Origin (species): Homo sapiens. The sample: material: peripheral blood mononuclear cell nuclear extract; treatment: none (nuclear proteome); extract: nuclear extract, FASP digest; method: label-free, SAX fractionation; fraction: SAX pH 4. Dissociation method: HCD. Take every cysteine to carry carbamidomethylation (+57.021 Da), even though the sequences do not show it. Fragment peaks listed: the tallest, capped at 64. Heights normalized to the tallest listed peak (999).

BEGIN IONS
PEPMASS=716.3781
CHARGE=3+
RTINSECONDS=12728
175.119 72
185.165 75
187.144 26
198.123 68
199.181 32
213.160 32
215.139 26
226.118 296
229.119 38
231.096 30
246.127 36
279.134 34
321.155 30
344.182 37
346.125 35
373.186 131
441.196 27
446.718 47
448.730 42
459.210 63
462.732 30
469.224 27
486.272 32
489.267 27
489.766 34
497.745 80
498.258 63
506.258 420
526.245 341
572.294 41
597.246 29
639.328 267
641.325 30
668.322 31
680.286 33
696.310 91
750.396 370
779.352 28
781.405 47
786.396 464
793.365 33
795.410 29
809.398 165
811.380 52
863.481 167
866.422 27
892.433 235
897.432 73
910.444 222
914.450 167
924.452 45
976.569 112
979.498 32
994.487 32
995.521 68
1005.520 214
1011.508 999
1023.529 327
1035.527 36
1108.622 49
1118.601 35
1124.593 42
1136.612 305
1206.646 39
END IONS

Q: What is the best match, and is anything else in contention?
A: IVECHGITLLPQFLGMYR
Estimated confidence: 99%

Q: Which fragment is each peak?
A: 175.12 y_1, 185.17 a_2, 187.14 IT-28 internal, 198.12 PQ-28 internal, 213.16 b_2, 215.14 IT internal, 226.12 PQ internal, 229.12 VE internal, 321.16 y_2-17, 373.19 PQF internal, 446.72 b_8-18^2, 469.22 y_3, 486.27 LPQF internal, 497.75 y_8-17^2, 506.26 y_8^2, 526.25 y_4, 639.33 y_5, 668.32 a_6, 696.31 b_6, 781.41 a_7, 786.40 y_6, 809.40 b_7, 892.43 b_8-18, 897.43 y_7-17, 910.44 b_8, 914.45 y_7, 994.49 y_8-17, 1005.52 b_9-18, 1011.51 y_8, 1023.53 b_9, 1108.62 a_10, 1118.60 b_10-18, 1124.59 y_9, 1136.61 b_10